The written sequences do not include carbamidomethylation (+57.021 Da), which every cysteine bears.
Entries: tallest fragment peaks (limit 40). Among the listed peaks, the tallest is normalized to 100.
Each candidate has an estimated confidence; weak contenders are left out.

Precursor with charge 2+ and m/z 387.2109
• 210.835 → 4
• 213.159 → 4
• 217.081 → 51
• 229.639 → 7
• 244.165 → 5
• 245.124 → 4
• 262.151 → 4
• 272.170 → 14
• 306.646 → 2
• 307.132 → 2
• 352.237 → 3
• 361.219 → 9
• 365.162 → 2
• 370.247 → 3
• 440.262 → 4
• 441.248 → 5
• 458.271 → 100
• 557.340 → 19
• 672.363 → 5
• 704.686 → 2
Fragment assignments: y2 262.15, y3 361.22, y4 458.27, y4^2 229.64, y5 557.34, y6 672.36, b2 217.08, y2-NH3 245.12, y4-H2O 440.26, y4-NH3 441.25
Proposed peptide: TDVPVSR
Reliability: 0.99
Mods: none
Formula: C32H56N10O12
Calculated mass: 772.4079 Da
Precursor error: -0.9 ppm
Share of listed intensity explained: 84%
Backbone bonds with an ion: 5 of 6
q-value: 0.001
Precursor neutral mass: 772.407 Da

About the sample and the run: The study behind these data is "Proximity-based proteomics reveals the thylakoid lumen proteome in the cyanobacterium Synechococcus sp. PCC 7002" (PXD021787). Species in the dataset: Synechococcus sp. and Picosynechococcus sp. PCC 7002. The sample: strain: PCC 7002; material: cells; medium: A+ medium, 37 °C, continuous light; treatment: biotin-phenol 2.5 mM 30 min then H2O2 10 mM 1 min (APEX2 labelling); extract: streptavidin enrichment of biotinylated proteins, on-bead trypsin digest. Enzyme used for proteolysis: trypsin. Spectrometer: Q Exactive HF-X. Fragment m/z values are singly charged equivalents where a charge could be assigned, and as recorded otherwise.